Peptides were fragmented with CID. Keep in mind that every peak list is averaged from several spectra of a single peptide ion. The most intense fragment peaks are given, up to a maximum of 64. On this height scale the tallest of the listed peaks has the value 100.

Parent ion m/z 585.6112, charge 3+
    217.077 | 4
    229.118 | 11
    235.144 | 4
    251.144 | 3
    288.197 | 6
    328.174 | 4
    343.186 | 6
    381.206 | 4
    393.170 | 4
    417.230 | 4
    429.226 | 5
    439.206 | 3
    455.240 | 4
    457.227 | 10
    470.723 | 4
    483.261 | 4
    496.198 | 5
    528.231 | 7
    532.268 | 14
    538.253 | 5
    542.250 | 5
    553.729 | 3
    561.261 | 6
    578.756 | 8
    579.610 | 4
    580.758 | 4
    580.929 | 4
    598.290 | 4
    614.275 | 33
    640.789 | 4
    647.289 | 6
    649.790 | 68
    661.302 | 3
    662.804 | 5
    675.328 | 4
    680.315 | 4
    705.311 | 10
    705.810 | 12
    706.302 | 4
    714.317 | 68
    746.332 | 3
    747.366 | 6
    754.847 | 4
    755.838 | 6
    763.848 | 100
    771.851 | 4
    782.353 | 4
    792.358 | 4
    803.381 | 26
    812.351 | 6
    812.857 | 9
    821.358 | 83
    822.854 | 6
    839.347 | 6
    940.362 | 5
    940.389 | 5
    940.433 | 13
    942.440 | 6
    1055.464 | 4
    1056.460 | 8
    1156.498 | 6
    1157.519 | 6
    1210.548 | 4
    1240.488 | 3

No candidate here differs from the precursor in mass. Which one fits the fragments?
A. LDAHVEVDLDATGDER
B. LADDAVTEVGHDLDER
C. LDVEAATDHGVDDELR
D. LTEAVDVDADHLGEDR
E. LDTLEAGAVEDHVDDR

Option C. Matched fragment ions of the b and y series: 3 for A, 5 for B, 19 for C, 2 for D and 5 for E.

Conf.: 99%
Interpreted peaks:
m/z 763.848: y14 2+
m/z 821.358: y15 2+
m/z 714.317: y13 2+
m/z 649.790: y12 2+
m/z 614.275: y11 2+
m/z 803.381: y7
m/z 532.268: y4
m/z 940.433: y8
m/z 705.810: y13-NH3 2+
m/z 229.118: b2
m/z 457.227: b4
m/z 705.311: y13-H2O 2+
m/z 812.857: y15-NH3 2+
m/z 578.756: y10 2+
m/z 528.231: y9 2+
m/z 1156.498: y10
m/z 812.351: y15-H2O 2+
m/z 1157.519: y10 isotope
m/z 647.289: y5
m/z 288.197: y2
m/z 429.226: a4
m/z 1055.464: y9
m/z 328.174: b3
m/z 217.077: int TD
m/z 579.610: p-H2O 3+
m/z 706.302: y13-NH3 2+ isotope
m/z 640.789: y12-H2O 2+
m/z 470.723: y8 2+
m/z 754.847: y14-H2O 2+
m/z 417.230: y3
m/z 1210.548: y11-NH3
m/z 439.206: b4-H2O